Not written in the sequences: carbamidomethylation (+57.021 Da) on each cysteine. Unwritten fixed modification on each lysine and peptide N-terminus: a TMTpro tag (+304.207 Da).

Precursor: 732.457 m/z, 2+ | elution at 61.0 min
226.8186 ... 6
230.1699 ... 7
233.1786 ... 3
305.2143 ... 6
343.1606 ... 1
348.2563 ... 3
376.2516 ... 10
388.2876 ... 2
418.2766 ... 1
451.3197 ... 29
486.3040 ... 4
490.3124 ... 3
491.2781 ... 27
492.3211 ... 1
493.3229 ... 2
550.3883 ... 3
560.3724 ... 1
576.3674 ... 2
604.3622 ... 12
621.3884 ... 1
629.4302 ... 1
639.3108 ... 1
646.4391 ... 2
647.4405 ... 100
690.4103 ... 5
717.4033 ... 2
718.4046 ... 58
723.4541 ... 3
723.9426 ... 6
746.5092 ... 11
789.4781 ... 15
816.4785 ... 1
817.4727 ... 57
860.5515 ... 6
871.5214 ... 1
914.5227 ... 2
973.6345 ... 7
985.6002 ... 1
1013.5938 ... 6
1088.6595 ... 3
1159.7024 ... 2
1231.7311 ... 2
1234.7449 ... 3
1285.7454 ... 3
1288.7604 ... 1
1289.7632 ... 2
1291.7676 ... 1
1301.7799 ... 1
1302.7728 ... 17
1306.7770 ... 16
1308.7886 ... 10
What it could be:
- ADLNVPVK | 0.99
Mods: only the fixed ones
Formula: C54[13C]14H116N12[15N]4O18
Calculated monoisotopic mass: 1462.9005 Da
Explained intensity: 79%
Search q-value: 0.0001
Order not fixed by the main ion series: none
Peak assignments:
* 451.3197 = y1
* 550.3883 = y2
* 647.4405 = y3
* 746.5092 = y4
* 860.5515 = y5
* 973.6345 = y6
* 1088.6595 = y7
* 376.2516 = b1
* 491.2781 = b2
* 604.3622 = b3
* 718.4046 = b4
* 817.4727 = b5
* 914.5227 = b6
* 1013.5938 = b7
* 629.4302 = y3-H2O
* 348.2563 = a1
* 576.3674 = a3
* 690.4103 = a4
* 789.4781 = a5
* 985.6002 = a7
* 723.4541 = parent-H2O(2+)
* 723.9426 = parent-NH3(2+)
* 343.1606 = int DLN
* 305.2143 = tag ion

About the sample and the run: The digest was prepared with trypsin. Spectrometer: Orbitrap Fusion Lumos.